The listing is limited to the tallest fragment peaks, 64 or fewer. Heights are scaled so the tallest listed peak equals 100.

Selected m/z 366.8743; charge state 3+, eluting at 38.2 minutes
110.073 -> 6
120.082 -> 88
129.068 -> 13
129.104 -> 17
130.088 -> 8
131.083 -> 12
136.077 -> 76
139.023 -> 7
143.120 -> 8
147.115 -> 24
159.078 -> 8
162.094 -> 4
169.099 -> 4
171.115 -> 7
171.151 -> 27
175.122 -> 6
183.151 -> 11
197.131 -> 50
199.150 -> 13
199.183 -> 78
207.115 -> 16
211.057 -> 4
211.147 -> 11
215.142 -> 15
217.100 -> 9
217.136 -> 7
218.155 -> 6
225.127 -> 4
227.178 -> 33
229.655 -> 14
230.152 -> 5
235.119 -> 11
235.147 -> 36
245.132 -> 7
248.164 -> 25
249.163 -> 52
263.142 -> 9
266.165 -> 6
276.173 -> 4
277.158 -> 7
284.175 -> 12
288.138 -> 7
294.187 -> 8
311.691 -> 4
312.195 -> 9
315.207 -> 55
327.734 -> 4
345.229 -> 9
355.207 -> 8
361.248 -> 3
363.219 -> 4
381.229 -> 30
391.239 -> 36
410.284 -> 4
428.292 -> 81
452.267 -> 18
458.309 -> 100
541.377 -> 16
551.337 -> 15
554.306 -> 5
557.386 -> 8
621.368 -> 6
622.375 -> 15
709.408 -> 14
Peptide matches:
- EIFSAVAPHK | 99%
Modifications: none
Calculated mass: 1097.5869 Da
Intensity explained: 24%
Backbone bonds with an ion: 7 of 9
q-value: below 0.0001
Peaks accounted for:
110.073 -> 6 <imm. H>
120.082 -> 88 <imm. F>
129.068 -> 13 <n/a>
129.104 -> 17 <y1-H2O>
130.088 -> 8 <y1-NH3>
131.083 -> 12 <n/a>
136.077 -> 76 <n/a>
139.023 -> 7 <n/a>
143.120 -> 8 <n/a>
147.115 -> 24 <y1>
159.078 -> 8 <n/a>
162.094 -> 4 <n/a>
169.099 -> 4 <n/a>
171.115 -> 7 <n/a>
171.151 -> 27 <n/a>
175.122 -> 6 <n/a>
183.151 -> 11 <n/a>
197.131 -> 50 <n/a>
199.150 -> 13 <n/a>
199.183 -> 78 <n/a>
207.115 -> 16 <n/a>
211.057 -> 4 <n/a>
211.147 -> 11 <n/a>
215.142 -> 15 <a2>
217.100 -> 9 <n/a>
217.136 -> 7 <n/a>
218.155 -> 6 <n/a>
225.127 -> 4 <b2-H2O>
227.178 -> 33 <n/a>
229.655 -> 14 <n/a>
230.152 -> 5 <n/a>
235.119 -> 11 <n/a>
235.147 -> 36 <n/a>
245.132 -> 7 <n/a>
248.164 -> 25 <n/a>
249.163 -> 52 <n/a>
263.142 -> 9 <n/a>
266.165 -> 6 <y2-H2O>
276.173 -> 4 <y5++>
277.158 -> 7 <n/a>
284.175 -> 12 <y2>
288.138 -> 7 <n/a>
294.187 -> 8 <n/a>
311.691 -> 4 <y6++>
312.195 -> 9 <n/a>
315.207 -> 55 <n/a>
327.734 -> 4 <n/a>
345.229 -> 9 <n/a>
355.207 -> 8 <y7++>
361.248 -> 3 <n/a>
363.219 -> 4 <y3-H2O>
381.229 -> 30 <y3>
391.239 -> 36 <n/a>
410.284 -> 4 <n/a>
428.292 -> 81 <n/a>
452.267 -> 18 <y4>
458.309 -> 100 <n/a>
541.377 -> 16 <n/a>
551.337 -> 15 <y5>
554.306 -> 5 <n/a>
557.386 -> 8 <n/a>
621.368 -> 6 <n/a>
622.375 -> 15 <y6>
709.408 -> 14 <y7>

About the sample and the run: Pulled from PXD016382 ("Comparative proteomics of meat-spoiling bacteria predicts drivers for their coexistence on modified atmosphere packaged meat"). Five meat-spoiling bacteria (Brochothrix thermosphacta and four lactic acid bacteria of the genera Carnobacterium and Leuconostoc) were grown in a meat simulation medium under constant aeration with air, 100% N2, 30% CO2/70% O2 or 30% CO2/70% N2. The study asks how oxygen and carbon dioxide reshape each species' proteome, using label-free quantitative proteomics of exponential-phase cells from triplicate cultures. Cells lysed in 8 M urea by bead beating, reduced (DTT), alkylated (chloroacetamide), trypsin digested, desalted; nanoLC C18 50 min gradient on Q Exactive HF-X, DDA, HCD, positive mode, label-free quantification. Experimental condition: material: bacterial cells; medium: meat simulation medium; time: exponential growth phase. For digestion, trypsin was used. Acquisition: HCD on Q Exactive HF-X.